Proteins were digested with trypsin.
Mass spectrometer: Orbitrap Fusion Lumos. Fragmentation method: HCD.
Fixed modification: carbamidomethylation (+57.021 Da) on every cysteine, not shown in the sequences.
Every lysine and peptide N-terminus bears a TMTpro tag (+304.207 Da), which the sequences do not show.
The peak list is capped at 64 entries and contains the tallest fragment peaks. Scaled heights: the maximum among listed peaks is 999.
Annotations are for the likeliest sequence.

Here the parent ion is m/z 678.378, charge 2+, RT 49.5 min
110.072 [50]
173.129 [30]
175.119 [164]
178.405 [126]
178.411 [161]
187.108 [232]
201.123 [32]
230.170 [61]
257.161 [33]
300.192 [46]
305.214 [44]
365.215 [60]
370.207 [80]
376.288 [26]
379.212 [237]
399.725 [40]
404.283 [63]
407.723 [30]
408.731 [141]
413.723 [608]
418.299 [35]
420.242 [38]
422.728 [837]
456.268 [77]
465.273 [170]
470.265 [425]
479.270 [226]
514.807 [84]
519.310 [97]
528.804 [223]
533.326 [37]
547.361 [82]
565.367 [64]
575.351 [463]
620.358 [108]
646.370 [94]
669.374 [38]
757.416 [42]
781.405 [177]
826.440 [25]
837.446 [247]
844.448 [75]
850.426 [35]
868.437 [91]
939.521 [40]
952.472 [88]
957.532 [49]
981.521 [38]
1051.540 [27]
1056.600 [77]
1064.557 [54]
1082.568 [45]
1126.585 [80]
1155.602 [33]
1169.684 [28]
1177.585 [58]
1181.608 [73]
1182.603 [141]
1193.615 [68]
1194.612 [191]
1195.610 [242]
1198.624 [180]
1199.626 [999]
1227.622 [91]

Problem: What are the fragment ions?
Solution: [(175.119, "y1"), (575.351, "y5"), (837.446, "y7"), (952.472, "y8"), (404.283, "b1"), (519.310, "b2"), (781.405, "b4"), (868.437, "b5"), (981.521, "b6"), (1082.568, "b7"), (257.161, "y2-NH3"), (850.426, "b5-H2O"), (1064.557, "b7-H2O"), (376.288, "a1"), (669.374, "prec-H2O(2+)"), (305.214, "intact tag")]

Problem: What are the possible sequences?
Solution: VDFDSLTVR
Certainty: 99%

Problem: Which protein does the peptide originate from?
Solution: CD2-associated protein (CD2AP, Q9Y5K6), residues 459 to 467.

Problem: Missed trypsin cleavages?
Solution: No missed cleavages.

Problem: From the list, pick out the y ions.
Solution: y1, y5, y7 and y8.

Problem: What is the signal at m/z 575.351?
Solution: m/z 575.351 is identified as y5, representing the last 5 residues (SLTVR), charge 1+.